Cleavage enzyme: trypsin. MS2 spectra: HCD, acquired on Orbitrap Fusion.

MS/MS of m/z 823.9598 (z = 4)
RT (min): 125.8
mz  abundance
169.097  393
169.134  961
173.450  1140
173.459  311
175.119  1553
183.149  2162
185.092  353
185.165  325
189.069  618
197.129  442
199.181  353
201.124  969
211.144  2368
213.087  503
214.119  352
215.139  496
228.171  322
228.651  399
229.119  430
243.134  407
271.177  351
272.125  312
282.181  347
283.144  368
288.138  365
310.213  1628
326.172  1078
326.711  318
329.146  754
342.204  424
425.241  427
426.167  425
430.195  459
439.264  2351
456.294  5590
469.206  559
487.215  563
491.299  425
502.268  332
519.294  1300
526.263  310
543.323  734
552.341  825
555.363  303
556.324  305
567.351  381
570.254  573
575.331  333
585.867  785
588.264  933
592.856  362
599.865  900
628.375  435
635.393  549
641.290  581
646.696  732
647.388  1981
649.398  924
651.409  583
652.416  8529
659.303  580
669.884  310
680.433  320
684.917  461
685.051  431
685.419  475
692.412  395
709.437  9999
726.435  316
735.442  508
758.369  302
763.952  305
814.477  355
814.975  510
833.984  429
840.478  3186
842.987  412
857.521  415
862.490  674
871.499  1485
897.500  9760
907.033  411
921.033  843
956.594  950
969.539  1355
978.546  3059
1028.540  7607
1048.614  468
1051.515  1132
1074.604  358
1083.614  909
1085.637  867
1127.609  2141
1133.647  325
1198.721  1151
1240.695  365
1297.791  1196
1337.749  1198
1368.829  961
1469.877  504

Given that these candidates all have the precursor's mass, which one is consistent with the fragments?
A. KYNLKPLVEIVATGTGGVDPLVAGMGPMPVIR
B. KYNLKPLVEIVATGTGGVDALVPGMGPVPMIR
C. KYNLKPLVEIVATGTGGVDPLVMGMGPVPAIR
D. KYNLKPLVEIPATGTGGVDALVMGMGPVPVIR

It is C, KYNLKPLVEIVATGTGGVDPLVMGMGPVPAIR. Matches among the b and y ions: 28 for A, 22 for B, 35 for C and 11 for D.

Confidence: 99%
Ion assignments: PA internal 169.097; PV-CO internal 169.134; y1 175.119; PL-CO internal 183.149; DP-CO internal 185.092; MG internal 189.069; PV internal 197.129; VE-CO internal 201.124; PL internal 211.144; DP internal 213.087; GGV internal 214.119; EI-CO internal 215.139; y4^2 228.651; VE internal 229.119; EI internal 243.134; y2-NH3 271.177; GVD internal 272.125; PAI internal 282.181; VMG internal 288.138; PLV internal 310.213; DPL internal 326.172; y6^2 326.711; GGVD internal 329.146; LVE internal 342.204; VDPL internal 425.241; y4-NH3 439.264; y4 456.294; a4 491.299; b4-NH3 502.268; b4 519.294; b9^2 543.323; PLVEI internal 552.341; y5 555.363; b10^2 599.865; y6-NH3 635.393; b5 647.388; b11^2 649.398; PLVEIV internal 651.409; y6 652.416; b12^2 684.917; b20^3 685.051; b12^2 13C 685.419; y7-NH3 692.412; y7 709.437; b6-H2O 726.435; b13^2 735.442; b14^2 763.952; b15^2 814.477; b15^2 13C 814.975; b16-H2O^2 833.984; y8 840.478; b16^2 842.987; b7 857.521; b17-H2O^2 862.490; b17^2 871.499; y9 897.500; b18^2 921.033; b8 956.594; b19-H2O^2 969.539; b19^2 978.546; y10 1028.540; b21-H2O^2 1074.604; b21^2 1083.614; b9 1085.637; y11 1127.609; b10 1198.721; y12 1240.695; b11 1297.791; y13 1337.749; b12 1368.829; b13 1469.877